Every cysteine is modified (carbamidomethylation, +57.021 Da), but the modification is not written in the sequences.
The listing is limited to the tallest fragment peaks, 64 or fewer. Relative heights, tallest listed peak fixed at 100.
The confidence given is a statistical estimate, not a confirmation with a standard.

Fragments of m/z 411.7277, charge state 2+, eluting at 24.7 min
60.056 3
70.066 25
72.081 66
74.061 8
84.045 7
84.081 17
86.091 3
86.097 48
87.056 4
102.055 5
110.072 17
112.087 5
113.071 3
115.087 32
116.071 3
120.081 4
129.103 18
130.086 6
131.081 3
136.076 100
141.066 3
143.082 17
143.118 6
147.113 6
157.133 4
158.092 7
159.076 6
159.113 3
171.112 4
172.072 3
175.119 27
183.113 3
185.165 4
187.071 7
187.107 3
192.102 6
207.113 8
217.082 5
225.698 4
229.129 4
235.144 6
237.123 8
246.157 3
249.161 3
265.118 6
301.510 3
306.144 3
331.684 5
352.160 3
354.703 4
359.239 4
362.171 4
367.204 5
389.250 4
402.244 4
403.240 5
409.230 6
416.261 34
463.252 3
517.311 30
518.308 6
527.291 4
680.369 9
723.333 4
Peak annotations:
- y1+ +R, 175.119
- y2+ +A, 246.157
- y3+ +L, 359.239
- y4+ +G, 416.261
- y5+ +T, 517.311
- y6+ +Y, 680.369
- b2+ +AA, 143.082
- b3+ +Y, 306.144
- y1-NH3+, 158.092
- y2-NH3+, 229.129
- y6-H2O++, 331.684
- y7-H2O++, 367.204
- a2+, 115.087
- int(TG-CO), 131.081
- int(TG-H2O), 141.066
- int(GL-CO), 143.118
- int(TG), 159.076
- int(GL), 171.112
- int(YT-CO), 237.123
- int(YT), 265.118
- imm T, 74.061
- imm L/I, 86.097
- imm R-NH3, 112.087
- imm Y, 136.076
First choice: AAYTGLAR
Posterior probability: 95%
PTMs: none
Bonds covered: 6 of 7
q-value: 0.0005
Protein's organism: Streptomyces peucetius
Measured neutral mass: 821.441 Da
Order not shown by the fragments: none

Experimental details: Species: Streptomyces peucetius subsp. caesius. Proteins were digested with trypsin. These are HCD spectra acquired on Q Exactive HF.